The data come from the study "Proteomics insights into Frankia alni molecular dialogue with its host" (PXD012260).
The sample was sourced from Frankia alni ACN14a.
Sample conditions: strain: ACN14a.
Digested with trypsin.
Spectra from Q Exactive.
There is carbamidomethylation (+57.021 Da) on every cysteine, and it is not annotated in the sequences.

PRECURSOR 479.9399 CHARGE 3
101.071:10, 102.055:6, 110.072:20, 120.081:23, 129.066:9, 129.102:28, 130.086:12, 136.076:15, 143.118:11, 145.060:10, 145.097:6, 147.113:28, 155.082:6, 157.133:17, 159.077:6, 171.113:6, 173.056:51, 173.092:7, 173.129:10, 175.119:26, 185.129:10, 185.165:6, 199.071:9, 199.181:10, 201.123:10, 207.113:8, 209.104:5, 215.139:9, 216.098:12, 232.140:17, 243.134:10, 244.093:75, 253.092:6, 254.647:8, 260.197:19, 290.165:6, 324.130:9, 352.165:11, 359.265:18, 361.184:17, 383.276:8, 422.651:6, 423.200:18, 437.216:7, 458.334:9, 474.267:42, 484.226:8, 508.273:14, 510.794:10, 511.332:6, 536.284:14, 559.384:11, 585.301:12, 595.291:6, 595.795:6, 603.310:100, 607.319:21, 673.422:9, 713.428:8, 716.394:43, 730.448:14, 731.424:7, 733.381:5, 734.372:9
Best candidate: VDHALATGNTVVLK
Confidence in the match: 99%
Other candidates: -
Modifications: none | Calculated mass: 1436.7987 Da | Explained intensity: 31% | Bonds covered: 11 of 13 | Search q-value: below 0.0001
Fragment matches: 110.072 imm H, 129.102 y1-H2O, 130.086 y1-NH3, 147.113 y1, 260.197 y2, 324.130 DHA internal, 352.165 b3, 359.265 y3, 423.200 b4, 437.216 DHAL internal, 458.334 y4, 474.267 p-NH3+++, 536.284 b5, 559.384 y5, 607.319 b6, 673.422 y6, 713.428 y7-NH3, 730.448 y7
Probably mixed in: DGAIEIEGR, charge 2, m/z 480.24; its peaks: 173.056 b2, 175.119 y1, 232.140 y2, 244.093 b3, 361.184 y3, 603.310 y5, 716.394 y6